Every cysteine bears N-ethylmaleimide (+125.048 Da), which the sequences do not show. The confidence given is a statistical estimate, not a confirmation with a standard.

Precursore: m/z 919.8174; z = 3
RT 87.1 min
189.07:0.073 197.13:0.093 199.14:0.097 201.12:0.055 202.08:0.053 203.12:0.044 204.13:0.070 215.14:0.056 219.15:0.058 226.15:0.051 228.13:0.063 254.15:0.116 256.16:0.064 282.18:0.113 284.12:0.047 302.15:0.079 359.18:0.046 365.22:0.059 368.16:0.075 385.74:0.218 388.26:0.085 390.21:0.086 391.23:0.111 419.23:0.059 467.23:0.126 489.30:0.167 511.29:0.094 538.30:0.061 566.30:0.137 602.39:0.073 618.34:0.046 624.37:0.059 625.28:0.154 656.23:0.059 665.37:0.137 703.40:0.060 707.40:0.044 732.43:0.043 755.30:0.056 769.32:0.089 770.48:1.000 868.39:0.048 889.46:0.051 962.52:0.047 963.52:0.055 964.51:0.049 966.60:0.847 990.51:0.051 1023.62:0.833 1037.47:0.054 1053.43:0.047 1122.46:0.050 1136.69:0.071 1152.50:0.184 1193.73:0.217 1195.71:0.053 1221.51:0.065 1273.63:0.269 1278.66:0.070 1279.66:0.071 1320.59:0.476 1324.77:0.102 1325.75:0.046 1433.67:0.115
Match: VVGYFVSGCDPAIMGIGPVPAITGALK
Estimated confidence: 0.99
Runners-up: nothing close
Elemental formula: C127H201N29O35S2
Monoisotopic mass: 2756.4281 Da
Precursor error: +0.8 ppm
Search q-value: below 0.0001
Protein's organism: Rattus norvegicus
Residues the ladder does not order: S7-C9, P11-A12, P18-V19, P20-A21, G24-K27
Marked peaks: int. MG (189.07); int. PV (197.13); b2 (199.14); int. IT (215.14); int. GIG (228.13); int. GPV (254.15); b3 (256.16); int. PAI (282.18); int. DPA (284.12); int. IMG (302.15); int. MGIG (359.18); int. PVPA (365.22); int. GYF (368.16); y8^2+ (385.74); y4 (388.26); a4 (391.23); b4 (419.23); int. VGYF (467.23); y5 (489.30); int. PAITGA (511.29); a5 (538.30); b5 (566.30); y6 (602.39); b6 (665.37); y8 (770.48); y10 (966.60); y11 (1023.62); b9 (1037.47); y12 (1136.69); b10 (1152.50); y13 (1193.73); b12 (1320.59); y14 (1324.77); b13 (1433.67)

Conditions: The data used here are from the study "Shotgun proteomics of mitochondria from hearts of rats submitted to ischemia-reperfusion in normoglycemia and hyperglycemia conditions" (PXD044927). The specimen is from Rattus norvegicus. Recorded for this sample: material: cardiac mitochondria; treatment: ex vivo ischemia-reperfusion; medium: hyperglycemic Krebs-Henseleit buffer. Protease: trypsin. The data come from Q Exactive HF.